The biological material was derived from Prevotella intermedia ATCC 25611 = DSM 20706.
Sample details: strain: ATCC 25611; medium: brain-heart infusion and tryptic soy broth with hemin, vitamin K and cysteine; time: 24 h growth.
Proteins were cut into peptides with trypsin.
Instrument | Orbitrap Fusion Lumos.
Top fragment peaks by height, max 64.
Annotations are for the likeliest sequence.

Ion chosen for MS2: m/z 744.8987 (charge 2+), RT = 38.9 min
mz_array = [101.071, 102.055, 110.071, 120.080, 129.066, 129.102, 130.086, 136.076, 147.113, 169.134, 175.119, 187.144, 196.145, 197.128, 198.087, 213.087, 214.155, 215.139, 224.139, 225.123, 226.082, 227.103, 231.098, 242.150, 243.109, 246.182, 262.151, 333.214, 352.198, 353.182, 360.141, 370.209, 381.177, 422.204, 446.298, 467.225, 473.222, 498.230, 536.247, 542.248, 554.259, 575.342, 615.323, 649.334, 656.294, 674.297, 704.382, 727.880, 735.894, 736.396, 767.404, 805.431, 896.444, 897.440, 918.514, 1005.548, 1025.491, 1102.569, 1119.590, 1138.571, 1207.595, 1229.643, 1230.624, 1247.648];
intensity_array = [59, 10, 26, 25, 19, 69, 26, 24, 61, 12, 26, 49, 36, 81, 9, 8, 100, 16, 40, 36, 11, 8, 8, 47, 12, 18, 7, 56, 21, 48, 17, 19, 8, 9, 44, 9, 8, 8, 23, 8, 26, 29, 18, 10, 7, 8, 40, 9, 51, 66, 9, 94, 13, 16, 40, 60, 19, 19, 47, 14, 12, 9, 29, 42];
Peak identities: 147.113 [y1], 246.182 [y2], 333.214 [y3], 446.298 [y4], 575.342 [y5], 704.382 [y6], 805.431 [y7], 918.514 [y8], 1005.548 [y9], 1119.590 [y10], 1247.648 [y11], 242.150 [b2], 370.209 [b3], 129.102 [y1-H2O], 130.086 [y1-NH3], 1102.569 [y10-NH3], 1229.643 [y11-H2O], 1230.624 [y11-NH3], 615.323 [y11-H2O^2], 224.139 [b2-H2O], 225.123 [b2-NH3], 352.198 [b3-H2O], 353.182 [b3-NH3], 467.225 [b4-NH3], 554.259 [b5-NH3], 767.404 [b7-H2O], 896.444 [b8-H2O], 897.440 [b8-NH3], 1025.491 [b9-H2O], 1138.571 [b10-H2O], 101.071 [a1], 214.155 [a2], 735.894 [precursor-H2O^2], 187.144 [int(LT-CO)], 197.128 [int(LT-H2O)], 213.087 [int(TE-H2O)], 215.139 [int(LT)], 231.098 [int(TE)], 243.109 [int(QN)], 360.141 [int(TEE)], 473.222 [int(LTEE)], 102.055 [imm(E)], 736.396 [precursor-H2O^2+i]
Ranking:
  QLQNSLTEELSVK [0.99]
Modified residues: none; Chemical formula: C63H109N17O24; Monoisotopic mass: 1487.7831 Da; Error: -0.2 ppm; Intensity explained: 83%; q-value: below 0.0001; Measured neutral mass: 1487.783 Da; Stretches of unproven order: Q1-L2